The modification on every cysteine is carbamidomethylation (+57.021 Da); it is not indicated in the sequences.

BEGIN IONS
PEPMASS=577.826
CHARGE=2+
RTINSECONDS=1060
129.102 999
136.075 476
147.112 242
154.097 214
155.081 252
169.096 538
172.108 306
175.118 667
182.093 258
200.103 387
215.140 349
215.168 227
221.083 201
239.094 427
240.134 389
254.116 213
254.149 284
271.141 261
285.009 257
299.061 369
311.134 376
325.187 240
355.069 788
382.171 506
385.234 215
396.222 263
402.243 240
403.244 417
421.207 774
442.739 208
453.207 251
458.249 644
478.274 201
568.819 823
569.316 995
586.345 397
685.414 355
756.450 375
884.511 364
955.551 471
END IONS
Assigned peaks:
  175.118 y1 +R
  458.249 y3 +PW
  586.345 y4 +K
  685.414 y5 +V
  756.450 y6 +A
  884.511 y8 +GA
  955.551 y9 +A
  478.274 y9^2
  200.103 b2 +QA
  271.141 b3 +A
  182.093 b2-H2O
  254.116 b3-NH3
  311.134 b4-NH3
  382.171 b5-NH3
  453.207 b6-NH3
  172.108 a2
  568.819 precursor-H2O^2
  569.316 precursor-NH3^2
Top hit: QAAGAAVKPWR 0.99
Calculated monoisotopic mass: 1153.6356 Da
Cleavages seen: 7 of 10
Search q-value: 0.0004
Measured neutral mass: 1153.637 Da

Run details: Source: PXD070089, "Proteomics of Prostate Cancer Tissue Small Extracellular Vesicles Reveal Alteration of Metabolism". In terms of species, the sample is from Mus musculus. Sample details: material: prostate tissue small extracellular vesicles; extract: ultracentrifugation with iodixanol density cushion. The digest was prepared with trypsin. Precursors were fragmented using HCD; instrument: Q Exactive HF.